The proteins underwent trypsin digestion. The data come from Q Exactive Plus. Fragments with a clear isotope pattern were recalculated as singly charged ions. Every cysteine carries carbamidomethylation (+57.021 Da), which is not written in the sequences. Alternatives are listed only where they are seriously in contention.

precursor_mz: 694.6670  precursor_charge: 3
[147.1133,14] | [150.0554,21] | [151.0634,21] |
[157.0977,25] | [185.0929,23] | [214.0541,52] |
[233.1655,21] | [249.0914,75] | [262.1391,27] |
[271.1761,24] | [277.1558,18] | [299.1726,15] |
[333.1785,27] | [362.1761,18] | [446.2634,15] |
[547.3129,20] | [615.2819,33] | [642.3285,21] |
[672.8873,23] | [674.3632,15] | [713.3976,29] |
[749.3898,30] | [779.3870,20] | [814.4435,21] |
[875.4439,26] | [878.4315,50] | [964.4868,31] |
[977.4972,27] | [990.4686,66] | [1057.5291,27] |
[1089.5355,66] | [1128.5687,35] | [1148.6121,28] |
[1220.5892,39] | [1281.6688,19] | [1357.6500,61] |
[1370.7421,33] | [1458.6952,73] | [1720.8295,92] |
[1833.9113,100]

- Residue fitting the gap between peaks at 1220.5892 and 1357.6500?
  The separation is 137.0608, consistent with histidine (H) at residue mass 137.0589.

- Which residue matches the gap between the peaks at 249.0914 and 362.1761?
  A difference of 113.0847 is observed; it matches leucine or isoleucine (L/I), residue mass 113.0841.

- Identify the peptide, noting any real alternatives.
  TM[+15.9949]IYVTHDQVEAMTLADK, 0.99

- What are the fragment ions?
  - 1833.9113: y16
- 1720.8295: y15
- 249.0914: b2
- 1458.6952: y13
- 1357.6500: y12
- 878.4315: y8
- 1220.5892: y11
- 749.3898: y7
- 333.1785: y3
- 262.1391: y2
- 977.4972: y9
- 185.0929: b2-CH4SO
- 779.3870: y14 2+
- 547.3129: y5
- 362.1761: b3
- 277.1558: internal IY
- 446.2634: y4
- 147.1133: y1

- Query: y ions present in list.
  y1, y2, y3, y4, y5, y7, y8, y9, y11, y12, y13, y14, y15 and y16.

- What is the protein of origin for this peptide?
  Maltose/maltodextrin import ATP-binding protein MalK (malK, A0ABD0BT51), residues 186 to 203 (shared; other genes: 3).

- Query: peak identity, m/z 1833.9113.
  m/z 1833.9113 is identified as y16, representing the last 16 residues (IYVTHDQVEAMTLADK), charge 1+.